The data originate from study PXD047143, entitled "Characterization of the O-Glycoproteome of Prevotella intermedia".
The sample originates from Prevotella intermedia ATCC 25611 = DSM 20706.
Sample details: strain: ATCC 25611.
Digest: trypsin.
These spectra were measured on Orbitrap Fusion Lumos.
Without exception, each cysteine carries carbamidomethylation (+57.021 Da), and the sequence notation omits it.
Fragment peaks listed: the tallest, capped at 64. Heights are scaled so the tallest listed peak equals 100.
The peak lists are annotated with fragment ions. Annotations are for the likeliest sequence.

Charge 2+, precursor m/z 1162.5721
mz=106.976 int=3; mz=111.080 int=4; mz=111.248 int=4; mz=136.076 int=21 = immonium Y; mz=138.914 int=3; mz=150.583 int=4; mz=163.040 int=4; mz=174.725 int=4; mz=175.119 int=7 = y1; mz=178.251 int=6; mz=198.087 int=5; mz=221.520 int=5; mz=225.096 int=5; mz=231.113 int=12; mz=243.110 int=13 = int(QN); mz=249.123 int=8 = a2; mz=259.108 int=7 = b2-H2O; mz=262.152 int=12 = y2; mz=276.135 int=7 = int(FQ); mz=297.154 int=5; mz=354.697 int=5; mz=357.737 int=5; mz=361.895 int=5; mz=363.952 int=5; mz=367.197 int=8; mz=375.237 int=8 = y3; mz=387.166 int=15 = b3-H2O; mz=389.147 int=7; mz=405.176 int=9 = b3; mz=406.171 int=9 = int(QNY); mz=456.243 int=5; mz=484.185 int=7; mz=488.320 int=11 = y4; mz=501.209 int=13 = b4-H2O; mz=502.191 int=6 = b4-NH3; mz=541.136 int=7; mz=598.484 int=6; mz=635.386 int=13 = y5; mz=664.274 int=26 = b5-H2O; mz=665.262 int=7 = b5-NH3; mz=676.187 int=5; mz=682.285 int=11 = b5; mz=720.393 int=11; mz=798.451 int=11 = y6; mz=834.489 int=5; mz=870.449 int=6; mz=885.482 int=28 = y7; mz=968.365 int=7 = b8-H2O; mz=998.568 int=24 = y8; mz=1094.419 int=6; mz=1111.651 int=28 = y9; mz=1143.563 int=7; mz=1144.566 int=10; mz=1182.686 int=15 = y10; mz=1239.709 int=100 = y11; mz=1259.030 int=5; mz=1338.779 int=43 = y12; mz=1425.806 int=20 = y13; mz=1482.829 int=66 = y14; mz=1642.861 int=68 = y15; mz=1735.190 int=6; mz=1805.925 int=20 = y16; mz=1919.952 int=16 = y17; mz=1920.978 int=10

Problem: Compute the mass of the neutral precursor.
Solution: 2323.130 Da, the result of (m/z minus 1.00728) times 2.

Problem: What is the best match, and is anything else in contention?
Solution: EFQNYCGSVGALLSYFLISR [0.99]

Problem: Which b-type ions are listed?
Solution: b3 and b5.

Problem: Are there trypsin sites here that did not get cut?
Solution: Missed cleavages: none.

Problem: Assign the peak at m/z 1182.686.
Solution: At m/z 1182.686: y10, corresponding to the last 10 residues (ALLSYFLISR), charge 1+.